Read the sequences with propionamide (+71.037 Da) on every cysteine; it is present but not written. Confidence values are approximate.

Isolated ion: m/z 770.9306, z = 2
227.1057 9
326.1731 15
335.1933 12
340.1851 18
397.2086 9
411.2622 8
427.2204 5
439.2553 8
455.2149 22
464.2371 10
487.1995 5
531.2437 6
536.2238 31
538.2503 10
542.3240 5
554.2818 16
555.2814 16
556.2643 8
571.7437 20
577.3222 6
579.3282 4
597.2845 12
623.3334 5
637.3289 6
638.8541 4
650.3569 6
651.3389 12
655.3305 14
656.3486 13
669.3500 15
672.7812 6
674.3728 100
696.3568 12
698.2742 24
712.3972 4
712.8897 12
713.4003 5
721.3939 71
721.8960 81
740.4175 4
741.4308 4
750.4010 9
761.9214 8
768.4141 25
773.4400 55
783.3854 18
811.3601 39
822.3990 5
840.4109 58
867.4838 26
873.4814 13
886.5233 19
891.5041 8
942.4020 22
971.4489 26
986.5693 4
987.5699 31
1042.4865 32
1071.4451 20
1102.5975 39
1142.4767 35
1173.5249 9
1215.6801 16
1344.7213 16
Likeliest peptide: VPELDTIVPLESTK
Conf.: 99%
Modifications: none
Formula: C69H117N15O24
Monoisotopic mass: 1539.8396 Da
Precursor error: +4.6 ppm
Share of listed intensity explained: 55%
Species: Homo sapiens
Neutral mass: 1539.847 Da
Cleavage: one end was not made by the enzyme
Fragment matches: 674.3728 y6; 721.8960 y13 2+ 13C; 721.3939 y13 2+; 773.4400 y7; 1102.5975 y10; 987.5699 y9; 867.4838 b8; 768.4141 b7; 455.2149 int. PELD; 886.5233 y8; 340.1851 int. PEL; 554.2818 b5; 1344.7213 y12; 1215.6801 y11; 669.3500 int. PELDTI; 326.1731 b3; 655.3305 b6; 335.1933 y3; 464.2371 y4; 750.4010 b7-H2O; 556.2643 int. PELDT; 411.2622 a4; 761.9214 parent-H2O 2+; 439.2553 b4; 577.3222 y5; 427.2204 int. PLES; 740.4175 a7

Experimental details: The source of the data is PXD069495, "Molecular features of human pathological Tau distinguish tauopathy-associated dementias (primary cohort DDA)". Species: Homo sapiens. Sample details: material: cerebral cortex; clinical group: Alzheimer disease; extract: sarkosyl-insoluble fraction. Cleavage enzyme: trypsin. These spectra were measured on timsTOF Pro.